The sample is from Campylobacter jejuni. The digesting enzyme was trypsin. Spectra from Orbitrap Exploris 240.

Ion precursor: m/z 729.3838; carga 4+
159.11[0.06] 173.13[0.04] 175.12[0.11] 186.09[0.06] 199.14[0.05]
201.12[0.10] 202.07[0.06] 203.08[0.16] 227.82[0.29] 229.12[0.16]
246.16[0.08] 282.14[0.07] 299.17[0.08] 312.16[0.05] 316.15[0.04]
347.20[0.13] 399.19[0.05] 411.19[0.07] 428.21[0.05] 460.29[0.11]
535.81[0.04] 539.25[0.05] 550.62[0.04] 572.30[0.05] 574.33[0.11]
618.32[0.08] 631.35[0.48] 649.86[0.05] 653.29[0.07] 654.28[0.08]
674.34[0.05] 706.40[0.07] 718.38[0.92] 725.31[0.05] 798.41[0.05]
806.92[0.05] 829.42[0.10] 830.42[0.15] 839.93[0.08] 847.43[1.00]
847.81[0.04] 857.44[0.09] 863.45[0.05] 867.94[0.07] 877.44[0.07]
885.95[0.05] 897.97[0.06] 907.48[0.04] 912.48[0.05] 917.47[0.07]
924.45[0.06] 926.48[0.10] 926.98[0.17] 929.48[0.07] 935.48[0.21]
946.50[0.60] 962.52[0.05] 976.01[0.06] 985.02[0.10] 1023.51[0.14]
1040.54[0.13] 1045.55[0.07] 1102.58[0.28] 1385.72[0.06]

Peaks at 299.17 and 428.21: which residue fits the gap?
The gap is 129.04, which matches glutamate (E), residue mass 129.04.

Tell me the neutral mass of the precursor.
2913.506 Da, where the mass equals 4 times (m/z − 1.00728).

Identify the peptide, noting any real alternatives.
QGLEQDAKAVKESVETVGVVESGNLTAR
Assignment confidence: 99%

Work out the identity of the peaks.
internal TV-CO 173.13; y1+ 175.12; b2+ 186.09; internal VV 199.14; internal TV 201.12; internal VE 229.12; y2+ 246.16; b3-NH3+ 282.14; b3+ 299.17; internal ESV 316.15; y3+ 347.20; b4-NH3+ 411.19; b4+ 428.21; y4+ 460.29; b5-NH3+ 539.25; y5+ 574.33; y6+ 631.35; b6-H2O+ 653.29; b6-NH3+ 654.28; y7+ 718.38; b7-NH3+ 725.31; b15++ 806.92; y8-H2O+ 829.42; y8+ 847.43; b16++ 857.44; b17-H2O++ 897.97; b9-NH3+ 924.45; b18-H2O++ 926.48; b18-NH3++ 926.98; b18++ 935.48; y9+ 946.50; b19-H2O++ 976.01; b19++ 985.02; b10-NH3+ 1023.51; b10+ 1040.54; y11+ 1102.58